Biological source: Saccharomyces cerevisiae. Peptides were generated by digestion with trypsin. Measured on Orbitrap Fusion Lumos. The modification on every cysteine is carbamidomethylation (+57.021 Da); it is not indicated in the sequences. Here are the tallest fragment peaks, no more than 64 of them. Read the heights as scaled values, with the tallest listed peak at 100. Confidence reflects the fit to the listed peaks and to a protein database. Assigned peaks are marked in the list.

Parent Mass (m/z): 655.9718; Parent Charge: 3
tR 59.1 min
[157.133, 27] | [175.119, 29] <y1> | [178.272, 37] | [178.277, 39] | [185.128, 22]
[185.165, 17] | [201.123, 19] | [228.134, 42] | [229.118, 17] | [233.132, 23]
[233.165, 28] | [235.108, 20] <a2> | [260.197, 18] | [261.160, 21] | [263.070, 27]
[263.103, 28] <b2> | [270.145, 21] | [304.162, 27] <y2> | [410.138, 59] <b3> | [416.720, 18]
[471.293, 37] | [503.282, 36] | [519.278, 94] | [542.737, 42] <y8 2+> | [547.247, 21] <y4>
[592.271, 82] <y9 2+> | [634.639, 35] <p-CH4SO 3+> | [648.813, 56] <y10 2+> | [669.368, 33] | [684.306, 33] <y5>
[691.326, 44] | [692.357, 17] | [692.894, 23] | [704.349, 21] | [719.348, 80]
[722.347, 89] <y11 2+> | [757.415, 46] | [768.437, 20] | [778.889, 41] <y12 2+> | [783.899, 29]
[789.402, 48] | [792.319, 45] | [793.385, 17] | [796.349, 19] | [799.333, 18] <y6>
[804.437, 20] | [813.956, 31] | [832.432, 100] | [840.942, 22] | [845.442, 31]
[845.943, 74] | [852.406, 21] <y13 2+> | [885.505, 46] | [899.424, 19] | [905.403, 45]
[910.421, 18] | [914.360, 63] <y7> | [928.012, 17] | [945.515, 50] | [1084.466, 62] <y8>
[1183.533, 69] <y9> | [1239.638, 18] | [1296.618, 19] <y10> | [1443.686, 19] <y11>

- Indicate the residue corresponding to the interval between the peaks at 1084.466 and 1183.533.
  Gap: 99.067 | Match: valine (V) | Residue mass: 99.068

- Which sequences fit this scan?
  1. FDM[Oxidation]IFIVK[Acetyl]DDHNEER, 90%

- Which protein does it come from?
  Minichromosome maintenance protein 5 (MCM5, P29496), residues 550 to 564.

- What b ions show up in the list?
  b2 and b3.

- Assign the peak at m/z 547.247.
  The ion at m/z 547.247 is y4, corresponding to the last 4 residues (NEER), charge 1+.